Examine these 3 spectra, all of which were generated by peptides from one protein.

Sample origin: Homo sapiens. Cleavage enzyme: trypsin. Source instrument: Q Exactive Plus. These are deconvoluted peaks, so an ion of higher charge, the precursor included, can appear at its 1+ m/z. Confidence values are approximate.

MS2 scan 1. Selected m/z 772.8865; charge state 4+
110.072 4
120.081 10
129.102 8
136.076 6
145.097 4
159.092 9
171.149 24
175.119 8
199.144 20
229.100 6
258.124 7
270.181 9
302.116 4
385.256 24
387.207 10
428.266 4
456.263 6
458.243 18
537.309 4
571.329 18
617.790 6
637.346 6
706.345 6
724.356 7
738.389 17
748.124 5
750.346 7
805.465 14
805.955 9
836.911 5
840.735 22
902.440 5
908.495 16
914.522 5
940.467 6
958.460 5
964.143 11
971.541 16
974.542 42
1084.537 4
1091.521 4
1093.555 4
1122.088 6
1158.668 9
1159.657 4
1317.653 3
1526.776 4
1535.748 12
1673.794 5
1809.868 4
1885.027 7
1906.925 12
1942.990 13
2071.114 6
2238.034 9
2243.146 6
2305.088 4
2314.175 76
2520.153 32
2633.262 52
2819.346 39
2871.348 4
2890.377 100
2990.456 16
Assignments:
175.12 y1 +R
385.26 y3 +PL
637.35 y5 +HD
738.39 y6 +T
908.50 y8 +GL
836.91 y15²⁺
1809.87 y16 +H
1906.93 y17 +P
2305.09 y20 +HNF
2520.15 y22 +SQ
840.74 y22³⁺
2633.26 y23 +L
2819.35 y24 +W
940.47 y24³⁺
2890.38 y25 +A
964.14 y25³⁺
748.12 y26⁴⁺ +V
199.14 b2 +VV
270.18 b3 +A
456.26 b4 +W
2238.03 b20
750.35 y13-NH3²⁺
171.15 a2
428.27 a4
258.12 int AW
458.24 int AWLS
110.07 immonium H
120.08 immonium F
159.09 immonium W
First choice: VVAWLSQHNFPHGVVSFC(+57.02)DGLTHDPLR (firm)

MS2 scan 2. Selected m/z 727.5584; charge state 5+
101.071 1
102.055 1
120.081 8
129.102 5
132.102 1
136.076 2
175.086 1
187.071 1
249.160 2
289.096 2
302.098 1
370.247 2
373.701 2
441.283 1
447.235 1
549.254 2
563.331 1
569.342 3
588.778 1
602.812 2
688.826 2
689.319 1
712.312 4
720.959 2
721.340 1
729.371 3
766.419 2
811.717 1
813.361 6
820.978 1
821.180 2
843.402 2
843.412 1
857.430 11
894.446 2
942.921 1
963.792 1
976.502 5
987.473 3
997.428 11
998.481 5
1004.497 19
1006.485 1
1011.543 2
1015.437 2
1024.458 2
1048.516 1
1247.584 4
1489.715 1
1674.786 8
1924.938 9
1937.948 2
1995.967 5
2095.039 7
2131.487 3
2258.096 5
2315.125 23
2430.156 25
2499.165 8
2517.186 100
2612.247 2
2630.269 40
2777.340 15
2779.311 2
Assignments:
588.78 y12²⁺
1247.58 y13 +A
1489.72 y15 +LE
1674.79 y17 +GQ
894.45 y18²⁺ +L
1924.94 y19 +H
1995.97 y20 +A
998.48 y20²⁺
2095.04 y21 +V
2315.13 y23 +GY
2430.16 y24 +D
2517.19 y25 +S
2630.27 y26 +L
2777.34 y27 +F
370.25 b3 +KLQ
441.28 b4 +A
569.34 b5 +Q
729.37 b6 +C(+57.02)
857.43 b7 +Q
1004.50 b8 +F
602.81 b10²⁺ +LS
2499.17 y25-H2O
2612.25 y26-H2O
987.47 b8-NH3
976.50 a8
289.10 int QC(+57.02)
101.07 immonium Q
102.06 immonium E
120.08 immonium F
136.08 immonium Y
First choice: KLQAQC(+57.02)QFLSDGYVAHLGQLEAGSHSHASSGPPR (firm)

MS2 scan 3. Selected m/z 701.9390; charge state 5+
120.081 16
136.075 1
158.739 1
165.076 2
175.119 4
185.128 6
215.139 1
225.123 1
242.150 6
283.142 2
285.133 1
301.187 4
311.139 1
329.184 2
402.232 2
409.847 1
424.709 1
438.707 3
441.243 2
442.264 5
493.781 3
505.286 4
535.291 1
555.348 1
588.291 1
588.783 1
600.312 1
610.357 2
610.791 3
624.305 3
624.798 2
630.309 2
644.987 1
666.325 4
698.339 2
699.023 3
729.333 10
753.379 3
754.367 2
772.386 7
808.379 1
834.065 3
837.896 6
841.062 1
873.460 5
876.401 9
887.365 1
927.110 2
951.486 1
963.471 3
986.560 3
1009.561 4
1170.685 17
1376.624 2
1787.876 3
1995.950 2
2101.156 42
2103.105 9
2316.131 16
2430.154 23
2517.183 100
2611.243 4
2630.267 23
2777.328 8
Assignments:
175.12 y1 +R
600.31 y6
588.78 y12²⁺
624.31 y13²⁺ +A
1376.62 y14 +E
837.90 y17²⁺ +GQL
1787.88 y18 +L
1995.95 y20 +AH
699.02 y21³⁺ +V
753.38 y22³⁺ +Y
772.39 y23³⁺ +G
2430.15 y24 +D
2517.18 y25 +S
2630.27 y26 +L
2777.33 y27 +F
242.15 b2 +LQ
441.24 b4 +AQ
729.33 b6 +C(+57.02)Q
876.40 b7 +F
2611.24 b24
225.12 b2-NH3
698.34 prec-H2O⁵⁺
120.08 immonium F
136.08 immonium Y
First choice: LQAQC(+57.02)QFLSDGYVAHLGQLEAGSHSHASSGPPR (firm)

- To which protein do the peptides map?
  Membrane-associated phosphatidylinositol transfer protein 1 (PITPNM1, O00562).

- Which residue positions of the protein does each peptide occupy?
  VVAWLSQHNFPHGVVSFCDGLTHDPLR (1076-1102), KLQAQCQFLSDGYVAHLGQLEAGSHSHASSGPPR (1151-1184), LQAQCQFLSDGYVAHLGQLEAGSHSHASSGPPR (1152-1184).

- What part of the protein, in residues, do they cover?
  61 of 1244 residues; coverage 5%.